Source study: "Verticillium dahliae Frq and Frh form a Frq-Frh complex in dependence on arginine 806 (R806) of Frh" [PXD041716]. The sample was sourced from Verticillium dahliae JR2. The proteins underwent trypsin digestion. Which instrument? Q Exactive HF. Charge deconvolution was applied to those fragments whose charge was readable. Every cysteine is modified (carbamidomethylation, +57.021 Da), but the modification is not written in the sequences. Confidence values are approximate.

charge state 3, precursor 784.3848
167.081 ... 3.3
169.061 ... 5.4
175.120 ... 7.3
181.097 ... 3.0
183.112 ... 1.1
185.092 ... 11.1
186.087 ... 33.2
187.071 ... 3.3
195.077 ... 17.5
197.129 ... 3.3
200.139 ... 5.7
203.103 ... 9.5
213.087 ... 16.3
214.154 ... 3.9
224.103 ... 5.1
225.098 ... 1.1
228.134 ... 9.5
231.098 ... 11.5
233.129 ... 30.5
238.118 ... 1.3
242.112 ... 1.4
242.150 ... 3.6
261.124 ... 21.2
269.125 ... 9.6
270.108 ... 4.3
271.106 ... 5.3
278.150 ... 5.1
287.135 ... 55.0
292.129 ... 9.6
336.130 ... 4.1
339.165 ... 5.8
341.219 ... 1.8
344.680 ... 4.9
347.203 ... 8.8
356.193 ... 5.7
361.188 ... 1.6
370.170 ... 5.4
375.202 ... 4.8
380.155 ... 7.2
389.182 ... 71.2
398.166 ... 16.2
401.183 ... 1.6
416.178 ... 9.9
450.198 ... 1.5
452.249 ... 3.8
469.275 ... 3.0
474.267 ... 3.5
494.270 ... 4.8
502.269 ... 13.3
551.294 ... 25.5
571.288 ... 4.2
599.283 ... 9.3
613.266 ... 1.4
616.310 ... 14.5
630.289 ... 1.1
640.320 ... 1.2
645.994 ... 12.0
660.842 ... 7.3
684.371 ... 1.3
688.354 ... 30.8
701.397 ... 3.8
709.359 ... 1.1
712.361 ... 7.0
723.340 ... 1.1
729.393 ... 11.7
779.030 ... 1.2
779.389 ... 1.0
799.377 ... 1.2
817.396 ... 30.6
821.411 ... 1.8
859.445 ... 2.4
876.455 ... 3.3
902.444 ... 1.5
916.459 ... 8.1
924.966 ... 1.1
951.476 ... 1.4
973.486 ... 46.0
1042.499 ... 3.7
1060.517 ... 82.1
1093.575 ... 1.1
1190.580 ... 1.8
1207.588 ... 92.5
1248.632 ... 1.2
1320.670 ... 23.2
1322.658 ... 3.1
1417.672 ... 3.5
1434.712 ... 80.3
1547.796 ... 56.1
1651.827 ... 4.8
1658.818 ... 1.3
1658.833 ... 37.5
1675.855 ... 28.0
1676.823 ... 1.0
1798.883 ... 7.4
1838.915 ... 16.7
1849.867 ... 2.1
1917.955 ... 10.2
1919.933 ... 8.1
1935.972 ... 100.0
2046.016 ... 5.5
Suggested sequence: ETGQPYQINLFSGVEHGFATR (confidence 0.99)
Chemical formula: C105H155N29O33
Theoretical neutral mass: 2350.1342 Da
Mass error: -0.7 ppm
Intensity explained: 85%
Bonds covered: 17 of 20
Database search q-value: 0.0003
Precursor neutral mass: 2350.133 Da
Residues the ladder does not order: E1-T2, G3-Q4, A19-T20
Annotated peaks: 175.120 (y(1)) | 186.087 (int GQ) | 200.139 (int IN-CO) | 203.103 (a(2)) | 213.087 (b(2)-H2O) | 214.154 (int QI-CO) | 228.134 (int IN) | 231.098 (b(2)) | 233.129 (int PY-CO) | 242.150 (int QI) | 261.124 (int PY) | 269.125 (int TGQ-H2O) | 270.108 (b(3)-H2O) | 287.135 (int TGQ) | 292.129 (int YQ) | 341.219 (int INL) | 344.680 (y(6)^2) | 347.203 (y(3)) | 356.193 (int QIN) | 375.202 (int NLF) | 389.182 (int QPY) | 398.166 (b(4)-H2O) | 416.178 (b(4)) | 469.275 (int QINL) | 494.270 (y(4)) | 502.269 (int PYQI) | 551.294 (y(5)) | 616.310 (int PYQIN) | 660.842 (y(12)^2) | 688.354 (y(6)) | 729.393 (int PYQINL) | 799.377 (y(7)-H2O) | 817.396 (y(7)) | 916.459 (y(8)) | 973.486 (y(9)) | 1042.499 (y(10)-H2O) | 1060.517 (y(10)) | 1207.588 (y(11)) | 1320.670 (y(12)) | 1417.672 (b(13)-H2O) | 1434.712 (y(13)) | 1547.796 (y(14)) | 1658.833 (y(15)-NH3) | 1675.855 (y(15)) | 1838.915 (y(16)) | 1917.955 (y(17)-H2O) | 1935.972 (y(17)) | 2046.016 (y(18)-H2O)